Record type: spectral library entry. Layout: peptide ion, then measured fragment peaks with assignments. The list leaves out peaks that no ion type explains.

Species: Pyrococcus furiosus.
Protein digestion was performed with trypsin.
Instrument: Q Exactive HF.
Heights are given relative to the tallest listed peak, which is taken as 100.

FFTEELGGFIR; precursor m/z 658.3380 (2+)
	120.081:100 <F immonium>
	171.112:2 <LG internal>
	175.118:9 <y1+>
	203.104:3 <TE-CO internal>
	231.098:3 <TE internal>
	267.150:31 <a2+>
	271.175:2 <y2-NH3+>
	295.144:14 <b2+>
	492.296:4 <y4+>
	549.317:21 <y5+>
	662.401:14 <y6+>
	791.437:13 <y7+>
	920.473:7 <y8+>
	1021.524:25 <y9+>
Certainty: near certain, 99%